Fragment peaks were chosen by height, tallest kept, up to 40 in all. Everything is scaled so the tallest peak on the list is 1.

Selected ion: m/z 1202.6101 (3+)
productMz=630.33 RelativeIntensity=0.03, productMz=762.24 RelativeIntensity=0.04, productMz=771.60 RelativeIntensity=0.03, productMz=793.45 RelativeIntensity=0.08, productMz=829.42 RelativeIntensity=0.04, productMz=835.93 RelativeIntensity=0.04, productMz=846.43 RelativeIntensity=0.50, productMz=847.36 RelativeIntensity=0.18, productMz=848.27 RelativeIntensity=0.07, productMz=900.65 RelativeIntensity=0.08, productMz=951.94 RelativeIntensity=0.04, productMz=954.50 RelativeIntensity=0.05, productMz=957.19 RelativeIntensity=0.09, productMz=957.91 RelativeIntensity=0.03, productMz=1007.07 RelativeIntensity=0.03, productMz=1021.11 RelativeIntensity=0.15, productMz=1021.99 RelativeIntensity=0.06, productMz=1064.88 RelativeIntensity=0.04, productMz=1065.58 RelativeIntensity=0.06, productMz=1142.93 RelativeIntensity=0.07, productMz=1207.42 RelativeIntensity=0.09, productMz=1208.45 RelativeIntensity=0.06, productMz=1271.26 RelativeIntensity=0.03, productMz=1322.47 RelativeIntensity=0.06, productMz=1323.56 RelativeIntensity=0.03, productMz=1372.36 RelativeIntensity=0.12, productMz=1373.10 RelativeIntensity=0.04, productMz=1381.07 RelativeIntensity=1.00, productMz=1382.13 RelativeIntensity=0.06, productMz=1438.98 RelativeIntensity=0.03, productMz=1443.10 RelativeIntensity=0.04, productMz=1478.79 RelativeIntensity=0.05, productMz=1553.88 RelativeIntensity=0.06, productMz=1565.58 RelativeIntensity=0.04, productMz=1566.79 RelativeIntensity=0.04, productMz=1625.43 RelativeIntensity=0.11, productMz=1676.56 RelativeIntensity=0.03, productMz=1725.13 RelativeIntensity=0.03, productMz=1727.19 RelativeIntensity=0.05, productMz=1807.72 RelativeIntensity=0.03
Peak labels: 793.45 (y6), 1065.58 (y9), 1207.42 (y11), 1322.47 (y12), 1478.79 (y14), 1565.58 (y15), 1381.07 (y23^2+), 630.33 (b4), 846.43 (b6), 771.60 (b10^2+), 835.93 (b11^2+), 900.65 (b12^2+), 957.19 (b13^2+), 1021.11 (b14^2+), 1064.88 (b15^2+), 1142.93 (b17^2+), 1271.26 (b20^2+), 1443.10 (b24^2+), 829.42 (b6-NH3), 847.36 (b6 isotope), 1208.45 (y11 isotope), 1323.56 (y12 isotope)
Best match: (tmt)-QSGQTDPLQK(tmt)EELQSGVDAANSAAQQYQR (prob. 99%)
Formula: C145[13C]8H247N43[15N]2O55
Monoisotopic mass: 3604.8123 Da
Error: -1.1 ppm
Bonds covered: 13 of 28
From protein: Ras GTPase-activating-like protein IQGAP1 (IQGAP1, P46940)
Position in protein: 359-387
Precursor neutral mass: 3604.808 Da

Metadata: The sample is from Homo sapiens. Recorded for this sample: fraction: 18. Proteolysis: trypsin. Instrument = Orbitrap Fusion Lumos; fragmentation = CID. Low-resolution MS/MS; allow 0.5 m/z on fragment masses.